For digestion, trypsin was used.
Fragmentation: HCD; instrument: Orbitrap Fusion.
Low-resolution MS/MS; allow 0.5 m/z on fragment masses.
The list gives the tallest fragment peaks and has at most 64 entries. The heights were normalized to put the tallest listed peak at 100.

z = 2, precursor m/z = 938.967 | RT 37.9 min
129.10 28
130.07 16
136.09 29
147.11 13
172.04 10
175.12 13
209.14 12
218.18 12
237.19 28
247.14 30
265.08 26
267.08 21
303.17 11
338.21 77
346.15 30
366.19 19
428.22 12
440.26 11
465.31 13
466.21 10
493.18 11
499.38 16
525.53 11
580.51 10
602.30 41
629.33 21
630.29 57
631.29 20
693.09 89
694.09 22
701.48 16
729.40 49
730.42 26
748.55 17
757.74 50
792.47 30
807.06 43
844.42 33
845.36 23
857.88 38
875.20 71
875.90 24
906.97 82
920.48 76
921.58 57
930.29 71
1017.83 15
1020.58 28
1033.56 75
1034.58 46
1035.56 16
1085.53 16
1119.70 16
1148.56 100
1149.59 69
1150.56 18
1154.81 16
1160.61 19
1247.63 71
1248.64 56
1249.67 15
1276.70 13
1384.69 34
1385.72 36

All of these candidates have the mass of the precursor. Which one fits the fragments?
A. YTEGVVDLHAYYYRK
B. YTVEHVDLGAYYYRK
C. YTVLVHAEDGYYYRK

Best fit: B

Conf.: 99%
Interpreted peaks:
* 147.11 = y1
* 303.17 = y2
* 629.33 = y4
* 792.47 = y5
* 920.48 = y7
* 1033.56 = y8
* 1148.56 = y9
* 1247.63 = y10
* 1384.69 = y11
* 693.09 = y11²⁺
* 807.06 = y13²⁺
* 265.08 = b2
* 493.18 = b4
* 630.29 = b5
* 729.40 = b6
* 844.42 = b7
* 1085.53 = b10
* 129.10 = y1-H2O
* 748.55 = y12-H2O²⁺
* 247.14 = b2-H2O
* 346.15 = b3-H2O
* 237.19 = a2
* 465.31 = a4
* 602.30 = a5
* 930.29 = prec-H2O²⁺
* 631.29 = b5 13C
* 730.42 = b6 13C
* 845.36 = b7 13C
* 921.58 = y7 13C
* 1034.58 = y8 13C
* 1149.59 = y9 13C
* 1385.72 = y11 13C